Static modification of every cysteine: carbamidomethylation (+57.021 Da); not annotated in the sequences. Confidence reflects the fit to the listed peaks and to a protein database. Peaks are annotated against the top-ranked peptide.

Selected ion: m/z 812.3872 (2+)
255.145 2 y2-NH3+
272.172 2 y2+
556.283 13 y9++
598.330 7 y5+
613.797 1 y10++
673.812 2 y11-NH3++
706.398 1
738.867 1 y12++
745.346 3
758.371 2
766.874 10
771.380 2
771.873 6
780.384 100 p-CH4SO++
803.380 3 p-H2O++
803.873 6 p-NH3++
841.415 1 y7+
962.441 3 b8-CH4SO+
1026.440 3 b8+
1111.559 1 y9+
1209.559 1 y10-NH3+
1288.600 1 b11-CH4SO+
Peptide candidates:
#1 M(ox)LHDNRNEPTQPR 99%
Chemical formula: C65H106N24O23S
Calculated monoisotopic mass: 1622.7583 Da
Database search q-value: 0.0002
Protein's organism: Homo sapiens
Order not fixed by the main ion series: L2-H3, N5-R6, N7-E8, P9-Q11, P12-R13

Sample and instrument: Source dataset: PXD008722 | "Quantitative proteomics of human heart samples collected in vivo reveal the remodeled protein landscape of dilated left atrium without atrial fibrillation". The analysed material came from Homo sapiens. Recorded for this sample: material: right atrium biopsy; clinical group: mitral valve regurgitation; fraction: 9. Digestion was done with trypsin. Mass spectrometer: Q Exactive. Fragmentation method: HCD.